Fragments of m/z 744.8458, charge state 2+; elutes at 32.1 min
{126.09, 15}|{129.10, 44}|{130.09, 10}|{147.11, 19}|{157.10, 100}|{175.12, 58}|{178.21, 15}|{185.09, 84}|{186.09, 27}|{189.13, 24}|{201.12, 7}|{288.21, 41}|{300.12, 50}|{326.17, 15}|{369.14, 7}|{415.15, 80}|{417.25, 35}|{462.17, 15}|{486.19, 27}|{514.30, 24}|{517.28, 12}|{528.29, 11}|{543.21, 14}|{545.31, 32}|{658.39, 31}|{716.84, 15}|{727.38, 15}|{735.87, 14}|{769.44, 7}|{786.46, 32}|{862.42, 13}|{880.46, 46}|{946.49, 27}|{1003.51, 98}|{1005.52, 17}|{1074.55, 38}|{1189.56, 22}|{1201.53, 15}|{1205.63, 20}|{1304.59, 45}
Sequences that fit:
* (+26)-SADDAGC(cam)QLQELR | 0.85
Modifications: an acetaldehyde adduct on the N-terminus and carbamidomethylation on C7
Theoretical neutral mass: 1487.6675 Da
Mass error: +6.4 ppm
Intensity explained: 68%
Order not fixed by the main ion series: S1-A2
Assigned peaks: a2 (157.10); y8 (1003.51); b2 (185.09); b4 (415.15); y1 (175.12); b3 (300.12); y11 (1304.59); y2 (288.21); y9 (1074.55); y3 (417.25); y4 (545.31); y6 (786.46); y5 (658.39); y7 (946.49); b5 (486.19); y10 (1189.56); b6 (543.21); y4-NH3 (528.29); y6-NH3 (769.44)

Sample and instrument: Sample details: run type: standard; material: synthetic tryptic peptide pool. The mass spectrometer used was Orbitrap Fusion ETD, with HCD as the fragmentation method. These are synthetic peptides, not a digest.